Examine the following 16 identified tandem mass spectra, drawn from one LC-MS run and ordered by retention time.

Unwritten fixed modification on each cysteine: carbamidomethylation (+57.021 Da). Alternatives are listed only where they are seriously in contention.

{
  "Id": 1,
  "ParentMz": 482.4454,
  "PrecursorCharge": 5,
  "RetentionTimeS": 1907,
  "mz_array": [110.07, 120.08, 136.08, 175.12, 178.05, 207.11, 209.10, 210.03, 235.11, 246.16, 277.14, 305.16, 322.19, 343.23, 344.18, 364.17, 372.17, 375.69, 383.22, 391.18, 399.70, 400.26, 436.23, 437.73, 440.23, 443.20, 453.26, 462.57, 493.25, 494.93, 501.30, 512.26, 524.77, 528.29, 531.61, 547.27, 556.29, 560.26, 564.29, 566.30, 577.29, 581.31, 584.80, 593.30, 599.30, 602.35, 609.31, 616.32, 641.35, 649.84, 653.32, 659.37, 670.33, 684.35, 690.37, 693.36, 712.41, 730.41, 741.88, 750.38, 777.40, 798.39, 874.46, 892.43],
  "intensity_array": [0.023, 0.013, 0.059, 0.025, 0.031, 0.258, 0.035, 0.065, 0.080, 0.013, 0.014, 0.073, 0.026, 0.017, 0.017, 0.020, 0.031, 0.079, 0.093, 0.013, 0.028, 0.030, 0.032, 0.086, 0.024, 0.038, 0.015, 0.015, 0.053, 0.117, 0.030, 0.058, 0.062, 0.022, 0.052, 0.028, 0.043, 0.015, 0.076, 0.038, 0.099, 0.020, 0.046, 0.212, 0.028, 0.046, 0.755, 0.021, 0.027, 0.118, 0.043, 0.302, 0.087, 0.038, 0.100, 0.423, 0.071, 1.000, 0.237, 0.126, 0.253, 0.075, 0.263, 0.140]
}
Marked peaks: 609.31 is y5, 693.36 is y12^2, 207.11 is a2, 741.88 is y13^2, 593.30 is y10^2, 892.43 is y8, 750.38 is b13-17^2, 649.84 is y11^2, 494.93 is y13^3, 383.22 is y3, 670.33 is b6, 235.11 is b2, 798.39 is b7, 305.16 is y5^2, 524.77 is y9^2, 136.08 is immonium Y, 512.26 is y4, 493.25 is int. HLNQ, 556.29 is b5, 443.20 is b4, 684.35 is y12-18^2, 209.10 is int. AH, 436.23 is int. AHLN, 372.17 is int. YAH, 399.70 is b7^2, 322.19 is int. AHL, 175.12 is y1, 440.23 is int. RPAD, 110.07 is immonium H, 462.57 is y12^3, 391.18 is b7-17^2, 246.16 is y2
Assignment: AYAHLNQQPSLHRPADPEHAR - 0.99
Calculated monoisotopic mass: 2407.1894 Da; Backbone bonds with an ion: 16 of 20; From protein: AB hydrolase-1 domain-containing protein (CHLRE_06g278119v5, A0A2K3DNW7); Measured neutral mass: 2407.191 Da
Apparently also in the isolation window: SFAGTTGPVK, charge 2, m/z 482.76; its peaks: 343.23 is y3, 400.26 is y4, 501.30 is y5, 602.35 is y6, 659.37 is y7, 730.41 is y8

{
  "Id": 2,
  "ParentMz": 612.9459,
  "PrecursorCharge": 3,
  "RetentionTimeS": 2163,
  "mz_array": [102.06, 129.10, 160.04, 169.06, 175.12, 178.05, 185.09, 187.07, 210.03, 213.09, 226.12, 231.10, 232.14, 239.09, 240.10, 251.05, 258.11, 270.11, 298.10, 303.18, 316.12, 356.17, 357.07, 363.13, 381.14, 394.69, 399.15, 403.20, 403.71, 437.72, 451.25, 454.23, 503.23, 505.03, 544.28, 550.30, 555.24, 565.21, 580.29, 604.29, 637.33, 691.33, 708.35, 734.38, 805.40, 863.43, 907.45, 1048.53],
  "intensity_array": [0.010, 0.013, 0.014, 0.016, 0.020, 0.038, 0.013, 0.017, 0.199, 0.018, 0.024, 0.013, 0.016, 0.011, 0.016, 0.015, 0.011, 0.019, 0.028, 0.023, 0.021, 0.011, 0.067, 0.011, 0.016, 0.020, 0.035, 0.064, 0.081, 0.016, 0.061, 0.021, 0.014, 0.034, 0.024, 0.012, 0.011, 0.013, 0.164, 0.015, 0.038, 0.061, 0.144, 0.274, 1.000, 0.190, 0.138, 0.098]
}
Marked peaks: 734.38 is y6, 863.43 is y7, 580.29 is y10-18^2, 1048.53 is y9, 637.33 is y5, 298.10 is int. EEG-18, 316.12 is int. EEG, 175.12 is y1, 550.30 is y4, 102.06 is immonium E
Assignment: ASDEQEEGKEPSFVER - 0.90
Calculated monoisotopic mass: 1835.8174 Da; Backbone bonds with an ion: 6 of 15; From protein: Uncharacterized protein (CHLRE_01g031250v5, A8HQJ9); Measured neutral mass: 1835.816 Da

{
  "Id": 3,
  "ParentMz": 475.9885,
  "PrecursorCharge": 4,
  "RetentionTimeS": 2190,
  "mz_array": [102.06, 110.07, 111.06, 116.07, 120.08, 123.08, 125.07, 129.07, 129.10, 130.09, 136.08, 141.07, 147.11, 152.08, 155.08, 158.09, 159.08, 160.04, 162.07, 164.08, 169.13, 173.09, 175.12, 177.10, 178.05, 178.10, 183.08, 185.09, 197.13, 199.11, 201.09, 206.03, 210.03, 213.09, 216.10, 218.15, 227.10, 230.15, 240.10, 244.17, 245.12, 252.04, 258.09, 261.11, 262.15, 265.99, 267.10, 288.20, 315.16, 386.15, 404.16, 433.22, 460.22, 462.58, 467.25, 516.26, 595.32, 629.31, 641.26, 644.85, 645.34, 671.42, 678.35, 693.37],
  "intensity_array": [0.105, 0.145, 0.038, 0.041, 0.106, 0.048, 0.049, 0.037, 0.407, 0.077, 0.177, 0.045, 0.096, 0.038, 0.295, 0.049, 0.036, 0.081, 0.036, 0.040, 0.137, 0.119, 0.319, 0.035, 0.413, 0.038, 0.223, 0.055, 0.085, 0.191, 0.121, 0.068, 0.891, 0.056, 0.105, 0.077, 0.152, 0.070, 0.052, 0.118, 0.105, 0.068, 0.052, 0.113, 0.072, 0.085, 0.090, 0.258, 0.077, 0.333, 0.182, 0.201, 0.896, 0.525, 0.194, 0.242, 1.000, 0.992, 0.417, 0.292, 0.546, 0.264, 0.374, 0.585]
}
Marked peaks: 595.32 is y10^2, 693.37 is y12^2, 645.34 is y5, 462.58 is y12^3, 386.15 is y3-18, 644.85 is y11^2, 183.08 is b2-18, 404.16 is y3, 110.07 is immonium H, 201.09 is b2, 173.09 is a2, 102.06 is a1, 267.10 is y2
Assignment: EAEADPVTKESVKIHTM(ox) - 0.90
Calculated monoisotopic mass: 1899.9248 Da; Backbone bonds with an ion: 7 of 16; From protein: Mitochondrial proton/calcium exchanger protein (CHLRE_15g639150v5, A0A2K3CWS2); Measured neutral mass: 1899.925 Da

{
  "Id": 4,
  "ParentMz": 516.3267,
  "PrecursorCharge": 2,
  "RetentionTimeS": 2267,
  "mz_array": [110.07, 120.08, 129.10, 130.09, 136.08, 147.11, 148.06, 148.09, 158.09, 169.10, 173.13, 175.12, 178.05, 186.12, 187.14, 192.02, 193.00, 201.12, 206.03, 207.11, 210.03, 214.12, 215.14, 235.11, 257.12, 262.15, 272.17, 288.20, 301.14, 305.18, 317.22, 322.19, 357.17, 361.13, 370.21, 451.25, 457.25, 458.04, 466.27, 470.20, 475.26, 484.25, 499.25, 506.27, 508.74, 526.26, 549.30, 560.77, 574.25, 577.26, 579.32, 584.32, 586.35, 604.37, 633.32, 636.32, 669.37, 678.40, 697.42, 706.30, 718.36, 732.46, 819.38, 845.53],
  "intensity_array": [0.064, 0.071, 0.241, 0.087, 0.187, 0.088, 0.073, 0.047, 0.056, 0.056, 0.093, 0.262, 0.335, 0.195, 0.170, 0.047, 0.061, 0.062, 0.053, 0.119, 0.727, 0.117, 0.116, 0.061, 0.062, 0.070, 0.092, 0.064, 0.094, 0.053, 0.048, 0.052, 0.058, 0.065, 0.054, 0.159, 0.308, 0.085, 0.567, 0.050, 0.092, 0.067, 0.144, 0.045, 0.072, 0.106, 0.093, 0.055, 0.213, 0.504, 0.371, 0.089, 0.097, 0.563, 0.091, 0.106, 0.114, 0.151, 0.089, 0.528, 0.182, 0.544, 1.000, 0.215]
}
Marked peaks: 604.37 is y6, 732.46 is y7, 129.10 is y1-18, 586.35 is y6-18, 697.42 is b7-18, 147.11 is y1, 130.09 is y1-17, 169.10 is b2-18, 317.22 is y3
Assignment: VSLKSTVGIK - 0.99
Calculated monoisotopic mass: 1030.6386 Da; Backbone bonds with an ion: 4 of 9; Measured neutral mass: 1030.639 Da

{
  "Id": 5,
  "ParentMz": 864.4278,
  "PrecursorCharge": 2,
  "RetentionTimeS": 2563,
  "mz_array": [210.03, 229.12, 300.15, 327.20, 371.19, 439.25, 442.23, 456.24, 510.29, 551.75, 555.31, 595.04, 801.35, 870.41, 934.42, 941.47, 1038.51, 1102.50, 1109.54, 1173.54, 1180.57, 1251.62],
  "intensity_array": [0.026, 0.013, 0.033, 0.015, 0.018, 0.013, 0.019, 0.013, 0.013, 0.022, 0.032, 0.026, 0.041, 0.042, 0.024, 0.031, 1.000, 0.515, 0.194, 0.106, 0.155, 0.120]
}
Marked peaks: 1038.51 is y14-64, 1102.50 is y14, 1109.54 is y15-64, 1180.57 is y16-64, 1251.62 is y17-64, 1173.54 is y15, 870.41 is y12-64, 300.15 is b3, 555.31 is b6, 934.42 is y12, 551.75 is y14^2, 327.20 is int. ALAA, 229.12 is b2
Assignment: VEALAAAPAGGGGGGVGGGM(ox)R - 0.90
Calculated monoisotopic mass: 1726.8421 Da; Backbone bonds with an ion: 5 of 20; From protein: Uncharacterized protein (CHLRE_07g349850v5, A0A2K3DL96); Measured neutral mass: 1726.841 Da

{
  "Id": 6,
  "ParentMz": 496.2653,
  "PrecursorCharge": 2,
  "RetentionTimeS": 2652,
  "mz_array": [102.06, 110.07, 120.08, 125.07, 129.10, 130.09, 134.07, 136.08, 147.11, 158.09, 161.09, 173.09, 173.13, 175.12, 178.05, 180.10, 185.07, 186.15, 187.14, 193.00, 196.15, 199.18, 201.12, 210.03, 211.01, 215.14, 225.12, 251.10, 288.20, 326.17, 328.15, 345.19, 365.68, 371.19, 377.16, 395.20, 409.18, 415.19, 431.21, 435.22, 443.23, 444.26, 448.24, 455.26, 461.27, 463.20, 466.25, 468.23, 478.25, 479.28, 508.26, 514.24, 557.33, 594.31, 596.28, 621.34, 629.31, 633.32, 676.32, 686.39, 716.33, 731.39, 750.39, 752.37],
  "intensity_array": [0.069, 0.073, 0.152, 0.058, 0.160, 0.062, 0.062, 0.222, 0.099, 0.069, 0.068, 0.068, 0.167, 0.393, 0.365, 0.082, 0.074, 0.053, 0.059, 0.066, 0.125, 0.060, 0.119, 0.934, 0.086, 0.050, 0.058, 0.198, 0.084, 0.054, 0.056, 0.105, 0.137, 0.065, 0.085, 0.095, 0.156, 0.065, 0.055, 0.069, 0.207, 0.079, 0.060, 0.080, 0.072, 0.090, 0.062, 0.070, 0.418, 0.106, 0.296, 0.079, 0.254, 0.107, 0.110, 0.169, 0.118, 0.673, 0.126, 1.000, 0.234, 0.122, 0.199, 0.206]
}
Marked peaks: 686.39 is y6-64, 175.12 is y1, 508.26 is y4, 750.39 is y6, 621.34 is y5, 409.18 is y3, 345.19 is y3-64, 158.09 is y1-17, 102.06 is immonium E, 371.19 is b3, 225.12 is b2-17
Assignment: QLELVM(ox)SR - 0.90
Calculated monoisotopic mass: 990.5168 Da; Backbone bonds with an ion: 5 of 7; From protein: C3H1-type domain-containing protein (CHLRE_03g145407v5, A0A2K3DVB8); Measured neutral mass: 990.516 Da

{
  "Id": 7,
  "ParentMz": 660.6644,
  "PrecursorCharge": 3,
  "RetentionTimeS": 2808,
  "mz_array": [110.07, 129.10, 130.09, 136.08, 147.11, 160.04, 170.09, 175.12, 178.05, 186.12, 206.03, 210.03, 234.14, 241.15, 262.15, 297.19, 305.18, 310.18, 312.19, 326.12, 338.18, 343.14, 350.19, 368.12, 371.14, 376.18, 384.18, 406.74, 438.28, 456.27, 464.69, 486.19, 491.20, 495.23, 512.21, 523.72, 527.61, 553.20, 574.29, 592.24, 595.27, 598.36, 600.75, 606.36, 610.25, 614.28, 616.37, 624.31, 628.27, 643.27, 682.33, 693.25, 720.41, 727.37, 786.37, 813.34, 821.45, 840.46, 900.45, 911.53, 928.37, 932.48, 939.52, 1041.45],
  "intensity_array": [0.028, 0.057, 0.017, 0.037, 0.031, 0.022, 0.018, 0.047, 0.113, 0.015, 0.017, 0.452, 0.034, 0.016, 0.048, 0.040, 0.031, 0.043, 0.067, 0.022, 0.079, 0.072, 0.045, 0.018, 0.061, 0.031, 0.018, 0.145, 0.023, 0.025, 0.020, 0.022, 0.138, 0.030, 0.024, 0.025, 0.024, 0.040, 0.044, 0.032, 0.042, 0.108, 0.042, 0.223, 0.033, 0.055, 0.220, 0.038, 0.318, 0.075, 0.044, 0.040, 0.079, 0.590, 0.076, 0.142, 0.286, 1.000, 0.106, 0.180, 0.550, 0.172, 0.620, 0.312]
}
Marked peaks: 840.46 is b8, 939.52 is b9, 727.37 is b7, 928.37 is y9, 628.27 is y6, 1041.45 is y10, 911.53 is a9, 813.34 is y8, 491.20 is y5, 129.10 is y1-18, 610.25 is y6-18, 147.11 is y1, 376.18 is y4, 110.07 is immonium H, 464.69 is y9^2, 368.12 is int. HDD, 130.09 is y1-17, 186.12 is y2-18
Assignment: IGEGRDVIVIDNAHDDGGK - 0.99
Calculated monoisotopic mass: 1978.9708 Da; Backbone bonds with an ion: 9 of 18; From protein: Ras-related protein YPTC6 (YPTC6, Q39572); Measured neutral mass: 1978.971 Da

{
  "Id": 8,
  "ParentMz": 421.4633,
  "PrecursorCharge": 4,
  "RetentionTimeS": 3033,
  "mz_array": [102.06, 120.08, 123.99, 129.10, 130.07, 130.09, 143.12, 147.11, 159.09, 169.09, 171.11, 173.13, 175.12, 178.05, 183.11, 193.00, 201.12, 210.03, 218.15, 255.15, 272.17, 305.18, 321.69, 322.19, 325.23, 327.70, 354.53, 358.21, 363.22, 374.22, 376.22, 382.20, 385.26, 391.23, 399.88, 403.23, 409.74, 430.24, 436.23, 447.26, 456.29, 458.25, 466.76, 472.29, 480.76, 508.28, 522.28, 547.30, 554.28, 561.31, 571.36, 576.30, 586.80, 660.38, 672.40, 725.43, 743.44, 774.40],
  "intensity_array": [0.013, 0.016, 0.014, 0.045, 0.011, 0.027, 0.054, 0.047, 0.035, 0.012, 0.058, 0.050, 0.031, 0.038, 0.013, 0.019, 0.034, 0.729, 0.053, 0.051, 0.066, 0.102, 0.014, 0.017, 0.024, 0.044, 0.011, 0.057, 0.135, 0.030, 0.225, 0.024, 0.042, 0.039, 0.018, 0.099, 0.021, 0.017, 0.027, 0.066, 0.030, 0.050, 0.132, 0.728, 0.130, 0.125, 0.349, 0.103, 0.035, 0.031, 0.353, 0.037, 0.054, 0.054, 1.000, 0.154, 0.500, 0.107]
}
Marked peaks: 376.22 is y4, 480.76 is b8^2, 547.30 is b4, 305.18 is y3, 447.26 is y5, 358.21 is y4-18, 218.15 is y2, 147.11 is y1, 129.10 is y1-18, 576.30 is y6, 554.28 is b9^2, 159.09 is immonium W, 201.12 is y2-17, 130.09 is y1-17, 120.08 is immonium F, 321.69 is b5-18^2, 102.06 is immonium E
Assignment: RFDKLWGGM(ox)EAASAK - 0.99
Calculated monoisotopic mass: 1681.8246 Da; Backbone bonds with an ion: 8 of 14; From protein: 3-dehydrosphinganine reductase (CHLRE_17g702750v5, A0A2K3CP34); Measured neutral mass: 1681.824 Da

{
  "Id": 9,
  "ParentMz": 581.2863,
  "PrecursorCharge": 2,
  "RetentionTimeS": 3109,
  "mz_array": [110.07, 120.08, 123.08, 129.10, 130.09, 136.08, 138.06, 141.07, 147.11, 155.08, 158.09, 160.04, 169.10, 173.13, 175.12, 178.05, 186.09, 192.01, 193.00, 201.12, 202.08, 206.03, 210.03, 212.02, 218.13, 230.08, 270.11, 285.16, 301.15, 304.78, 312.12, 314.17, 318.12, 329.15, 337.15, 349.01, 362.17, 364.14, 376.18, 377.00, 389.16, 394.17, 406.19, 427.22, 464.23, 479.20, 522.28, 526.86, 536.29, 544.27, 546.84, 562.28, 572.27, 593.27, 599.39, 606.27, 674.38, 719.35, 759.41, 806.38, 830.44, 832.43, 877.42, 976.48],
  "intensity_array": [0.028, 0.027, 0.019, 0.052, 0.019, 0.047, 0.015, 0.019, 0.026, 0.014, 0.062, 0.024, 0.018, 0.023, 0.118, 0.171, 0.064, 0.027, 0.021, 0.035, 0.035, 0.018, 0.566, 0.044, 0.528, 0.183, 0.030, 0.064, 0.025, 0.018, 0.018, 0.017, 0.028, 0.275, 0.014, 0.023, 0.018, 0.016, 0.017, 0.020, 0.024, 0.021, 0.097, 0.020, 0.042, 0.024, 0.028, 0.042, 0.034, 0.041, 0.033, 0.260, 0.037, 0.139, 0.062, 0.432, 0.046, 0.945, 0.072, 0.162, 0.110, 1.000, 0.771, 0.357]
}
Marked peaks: 877.42 is y8, 976.48 is y9, 806.38 is y7, 593.27 is y5, 175.12 is y1, 285.16 is b3, 186.09 is b2, 158.09 is a2, 464.23 is y4
Assignment: NAVANVEASMR - 0.85; alternatively NDVILAEACR picked at isotope +1 - 0.05
Another sequence also explains some of the peaks.
Calculated monoisotopic mass: 1160.5608 Da; Backbone bonds with an ion: 6 of 10; From protein: galactinol--sucrose galactosyltransferase (CHLRE_16g666334v5, A0A2K3CTW5); Measured neutral mass: 1160.558 Da

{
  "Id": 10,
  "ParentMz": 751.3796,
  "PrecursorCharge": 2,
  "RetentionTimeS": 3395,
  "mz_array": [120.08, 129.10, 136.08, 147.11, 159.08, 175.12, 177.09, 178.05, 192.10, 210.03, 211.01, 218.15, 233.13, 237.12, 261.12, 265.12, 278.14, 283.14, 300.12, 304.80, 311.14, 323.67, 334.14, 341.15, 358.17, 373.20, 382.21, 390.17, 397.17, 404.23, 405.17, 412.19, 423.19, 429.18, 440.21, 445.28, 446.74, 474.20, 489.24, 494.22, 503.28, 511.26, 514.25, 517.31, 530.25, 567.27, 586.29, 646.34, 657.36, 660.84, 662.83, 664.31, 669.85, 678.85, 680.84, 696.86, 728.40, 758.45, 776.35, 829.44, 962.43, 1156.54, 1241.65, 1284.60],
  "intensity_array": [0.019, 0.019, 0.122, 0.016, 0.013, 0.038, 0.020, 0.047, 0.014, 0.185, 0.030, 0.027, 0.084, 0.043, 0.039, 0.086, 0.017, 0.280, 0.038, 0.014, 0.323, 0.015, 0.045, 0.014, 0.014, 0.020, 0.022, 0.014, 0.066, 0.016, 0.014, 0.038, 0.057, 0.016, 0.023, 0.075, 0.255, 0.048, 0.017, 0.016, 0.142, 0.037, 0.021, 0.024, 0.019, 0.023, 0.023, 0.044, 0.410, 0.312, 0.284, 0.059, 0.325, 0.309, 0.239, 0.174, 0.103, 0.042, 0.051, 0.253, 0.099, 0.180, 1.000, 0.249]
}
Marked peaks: 1241.65 is y13, 657.36 is y7, 669.85 is y14^2, 660.84 is y14-18^2, 829.44 is y9, 1284.60 is b13, 136.08 is immonium Y, 728.40 is y8, 233.13 is a2, 445.28 is y5, 397.17 is int. PPSD, 261.12 is b2, 300.12 is int. PSD, 511.26 is int. PDGAVA, 218.15 is y2, 440.21 is int. PDGAV, 514.25 is int. PSDIT, 129.10 is y1-18, 147.11 is y1, 341.15 is int. APDG, 358.17 is b3
Assignment: YPPSDITAPDGAVAK - 0.99
Calculated monoisotopic mass: 1500.7460 Da; Backbone bonds with an ion: 9 of 14; From protein: Ubiquinol oxidase (CHLRE_03g172500v5, A8IEF7); Measured neutral mass: 1500.745 Da

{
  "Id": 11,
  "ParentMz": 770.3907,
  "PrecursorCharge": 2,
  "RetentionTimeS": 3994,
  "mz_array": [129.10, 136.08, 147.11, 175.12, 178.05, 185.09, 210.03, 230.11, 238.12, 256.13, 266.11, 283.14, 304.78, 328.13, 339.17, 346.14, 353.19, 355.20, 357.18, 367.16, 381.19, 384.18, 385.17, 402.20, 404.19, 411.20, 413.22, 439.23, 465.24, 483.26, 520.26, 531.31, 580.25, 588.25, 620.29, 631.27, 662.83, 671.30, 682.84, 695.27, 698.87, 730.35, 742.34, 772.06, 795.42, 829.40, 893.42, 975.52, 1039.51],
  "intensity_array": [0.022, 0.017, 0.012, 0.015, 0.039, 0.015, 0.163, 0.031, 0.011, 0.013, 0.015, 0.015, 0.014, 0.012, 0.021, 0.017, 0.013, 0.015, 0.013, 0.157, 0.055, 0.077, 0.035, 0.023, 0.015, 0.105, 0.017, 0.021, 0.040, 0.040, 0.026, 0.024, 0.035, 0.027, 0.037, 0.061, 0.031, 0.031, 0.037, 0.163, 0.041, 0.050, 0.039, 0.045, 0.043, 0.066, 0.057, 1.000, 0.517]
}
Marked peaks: 975.52 is y9-64, 1039.51 is y9, 695.27 is int. PM(ox)TYAD, 384.18 is b4-18, 795.42 is y7, 483.26 is b5-18, 385.17 is b4-17, 230.11 is b2, 520.26 is y9^2, 531.31 is y5, 402.20 is b4, 129.10 is y1-18, 136.08 is immonium Y, 346.14 is int. PM(ox)T, 283.14 is b3-18, 328.13 is int. PM(ox)T-18, 147.11 is y1
Assignment: QTATVPM(ox)TYADVVK - 0.90
Calculated monoisotopic mass: 1538.7650 Da; Backbone bonds with an ion: 6 of 13; From protein: Uncharacterized protein (CHLRE_11g467535v5, A8JF47); Measured neutral mass: 1538.767 Da

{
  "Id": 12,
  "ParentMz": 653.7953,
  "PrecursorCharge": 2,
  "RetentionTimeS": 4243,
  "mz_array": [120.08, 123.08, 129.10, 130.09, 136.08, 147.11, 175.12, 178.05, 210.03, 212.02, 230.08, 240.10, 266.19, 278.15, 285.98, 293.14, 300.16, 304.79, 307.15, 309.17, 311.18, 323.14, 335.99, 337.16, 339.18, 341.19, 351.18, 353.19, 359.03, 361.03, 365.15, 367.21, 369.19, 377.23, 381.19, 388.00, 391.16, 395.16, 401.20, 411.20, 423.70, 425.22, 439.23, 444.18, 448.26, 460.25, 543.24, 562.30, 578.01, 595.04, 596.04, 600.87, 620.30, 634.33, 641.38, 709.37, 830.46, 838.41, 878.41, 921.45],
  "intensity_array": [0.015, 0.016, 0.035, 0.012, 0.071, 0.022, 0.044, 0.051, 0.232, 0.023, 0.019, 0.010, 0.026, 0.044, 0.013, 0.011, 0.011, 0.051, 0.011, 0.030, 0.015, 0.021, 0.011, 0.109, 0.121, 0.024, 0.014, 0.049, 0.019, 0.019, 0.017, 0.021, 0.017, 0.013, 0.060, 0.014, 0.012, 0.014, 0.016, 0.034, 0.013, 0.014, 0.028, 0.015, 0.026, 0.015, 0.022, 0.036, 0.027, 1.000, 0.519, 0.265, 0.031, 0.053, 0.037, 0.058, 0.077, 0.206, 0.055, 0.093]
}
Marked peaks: 838.41 is y7, 921.45 is y8-64, 136.08 is immonium Y, 709.37 is y6, 278.15 is y2, 562.30 is y5, 129.10 is y1-18, 411.20 is y7-17^2, 448.26 is y4, 147.11 is y1, 120.08 is immonium F, 377.23 is y3, 130.09 is y1-17
Assignment: ASYM(ox)EFNAVMK - 0.90
Calculated monoisotopic mass: 1305.5733 Da; Backbone bonds with an ion: 7 of 10; From protein: ELMO domain-containing protein (CHLRE_12g557252v5, A0A2K3D5R4); Measured neutral mass: 1305.576 Da

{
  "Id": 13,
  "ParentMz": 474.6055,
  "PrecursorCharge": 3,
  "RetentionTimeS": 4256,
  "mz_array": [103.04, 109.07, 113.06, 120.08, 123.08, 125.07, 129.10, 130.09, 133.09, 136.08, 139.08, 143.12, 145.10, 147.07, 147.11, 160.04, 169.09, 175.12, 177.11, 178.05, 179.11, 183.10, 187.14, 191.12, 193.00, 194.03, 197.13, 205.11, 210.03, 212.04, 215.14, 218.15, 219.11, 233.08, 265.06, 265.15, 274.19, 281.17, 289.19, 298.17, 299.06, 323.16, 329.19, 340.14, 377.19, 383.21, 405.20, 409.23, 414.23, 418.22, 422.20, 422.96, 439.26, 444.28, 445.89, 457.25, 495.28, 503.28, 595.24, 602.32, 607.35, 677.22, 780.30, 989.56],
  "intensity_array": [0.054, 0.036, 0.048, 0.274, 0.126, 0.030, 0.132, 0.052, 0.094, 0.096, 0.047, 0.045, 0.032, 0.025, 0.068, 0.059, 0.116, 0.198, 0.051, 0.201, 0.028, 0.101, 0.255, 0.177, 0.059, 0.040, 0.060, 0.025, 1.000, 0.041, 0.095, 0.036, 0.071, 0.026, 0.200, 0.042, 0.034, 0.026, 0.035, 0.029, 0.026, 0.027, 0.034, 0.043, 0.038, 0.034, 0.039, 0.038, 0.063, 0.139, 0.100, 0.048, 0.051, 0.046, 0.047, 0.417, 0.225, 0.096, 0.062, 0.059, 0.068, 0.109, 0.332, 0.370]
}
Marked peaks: 989.56 is y10, 120.08 is immonium F, 495.28 is y10^2, 191.12 is a2, 129.10 is y1-18, 503.28 is y5, 219.11 is b2, 147.11 is y1, 130.09 is y1-17, 218.15 is y2, 289.19 is y3, 145.10 is y3^2
Assignment: AFTITASVKDVAAK - 0.90
Calculated monoisotopic mass: 1420.7926 Da; Backbone bonds with an ion: 6 of 13; From protein: Mitochondrial proton/calcium exchanger protein (CHLRE_15g639150v5, A0A2K3CWS2); Measured neutral mass: 1420.795 Da

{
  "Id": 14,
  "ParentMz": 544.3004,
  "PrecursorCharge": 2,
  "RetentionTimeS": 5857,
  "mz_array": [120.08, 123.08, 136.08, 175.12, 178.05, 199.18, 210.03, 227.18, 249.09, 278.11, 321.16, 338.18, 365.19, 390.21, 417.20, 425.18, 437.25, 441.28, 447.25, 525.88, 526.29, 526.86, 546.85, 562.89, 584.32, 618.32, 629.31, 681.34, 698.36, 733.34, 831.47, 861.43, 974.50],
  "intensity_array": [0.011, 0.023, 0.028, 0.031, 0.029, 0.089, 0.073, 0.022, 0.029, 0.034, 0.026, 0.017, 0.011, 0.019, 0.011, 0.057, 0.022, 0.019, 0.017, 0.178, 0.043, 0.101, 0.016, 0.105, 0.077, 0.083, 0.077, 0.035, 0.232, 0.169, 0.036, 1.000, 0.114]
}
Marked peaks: 861.43 is y6, 698.36 is y5, 974.50 is y7, 199.18 is a2, 584.32 is y4, 425.18 is int. YNF, 681.34 is y5-17, 278.11 is int. YN, 175.12 is y1, 136.08 is immonium Y, 321.16 is y2-17, 437.25 is y3, 227.18 is b2, 338.18 is y2, 120.08 is immonium F
Assignment: LIYNFVYR - 0.99
Calculated monoisotopic mass: 1086.5862 Da; Backbone bonds with an ion: 7 of 7; From protein: AB hydrolase-1 domain-containing protein (CHLRE_06g278119v5, A0A2K3DNW7); Measured neutral mass: 1086.586 Da

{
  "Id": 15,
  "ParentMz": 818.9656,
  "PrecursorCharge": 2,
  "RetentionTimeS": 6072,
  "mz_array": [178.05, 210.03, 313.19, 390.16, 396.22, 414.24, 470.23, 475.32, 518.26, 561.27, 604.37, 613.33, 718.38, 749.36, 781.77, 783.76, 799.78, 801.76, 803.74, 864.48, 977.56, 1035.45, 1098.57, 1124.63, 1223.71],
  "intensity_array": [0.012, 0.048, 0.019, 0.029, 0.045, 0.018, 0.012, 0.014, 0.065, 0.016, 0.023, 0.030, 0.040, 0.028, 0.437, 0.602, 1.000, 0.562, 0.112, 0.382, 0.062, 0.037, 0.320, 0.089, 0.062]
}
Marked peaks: 864.48 is y7, 1124.63 is y9, 1223.71 is y10, 977.56 is y8, 396.22 is b4-18, 604.37 is y5, 313.19 is b3, 414.24 is b4, 475.32 is y4
Assignment: ALQTVFIPYEKLSK - 0.99
Calculated monoisotopic mass: 1635.9236 Da; Backbone bonds with an ion: 7 of 13; From protein: Phospholipid/glycerol acyltransferase domain-containing protein (CHLRE_10g460350v5, A0A2K3DBU6); Measured neutral mass: 1635.917 Da

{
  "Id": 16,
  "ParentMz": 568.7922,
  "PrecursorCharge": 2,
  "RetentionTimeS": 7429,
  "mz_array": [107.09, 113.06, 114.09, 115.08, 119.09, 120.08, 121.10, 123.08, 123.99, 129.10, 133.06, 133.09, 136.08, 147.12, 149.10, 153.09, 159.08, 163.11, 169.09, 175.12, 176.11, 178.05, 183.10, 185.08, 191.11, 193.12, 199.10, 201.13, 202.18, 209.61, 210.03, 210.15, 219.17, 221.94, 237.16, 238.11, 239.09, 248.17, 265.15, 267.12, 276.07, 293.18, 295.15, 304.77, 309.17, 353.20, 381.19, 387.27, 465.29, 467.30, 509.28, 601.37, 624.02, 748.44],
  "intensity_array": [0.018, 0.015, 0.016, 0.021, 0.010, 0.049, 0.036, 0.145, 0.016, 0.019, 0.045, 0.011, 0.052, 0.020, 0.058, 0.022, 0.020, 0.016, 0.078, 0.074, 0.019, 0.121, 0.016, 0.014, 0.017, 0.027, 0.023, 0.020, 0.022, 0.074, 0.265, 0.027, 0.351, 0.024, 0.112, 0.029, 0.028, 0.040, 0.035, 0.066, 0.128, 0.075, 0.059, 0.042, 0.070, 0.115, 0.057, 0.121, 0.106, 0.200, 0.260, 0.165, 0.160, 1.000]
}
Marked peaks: 748.44 is y6, 601.37 is y5, 276.07 is b2, 387.27 is y3, 175.12 is y1, 120.08 is immonium F
Assignment: DCLFVDVLR - 0.98
Calculated monoisotopic mass: 1135.5696 Da; Backbone bonds with an ion: 5 of 8; From protein: galactinol--sucrose galactosyltransferase (CHLRE_16g666334v5, A0A2K3CTW5); Measured neutral mass: 1135.570 Da

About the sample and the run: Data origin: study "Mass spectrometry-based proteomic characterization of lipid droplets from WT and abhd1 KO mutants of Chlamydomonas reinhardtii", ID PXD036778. Organism of origin: Chlamydomonas reinhardtii. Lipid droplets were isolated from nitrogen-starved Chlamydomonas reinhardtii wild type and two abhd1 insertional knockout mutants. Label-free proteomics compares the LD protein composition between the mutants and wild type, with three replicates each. Digestion: trypsin. Acquisition instrument: Q Exactive HF.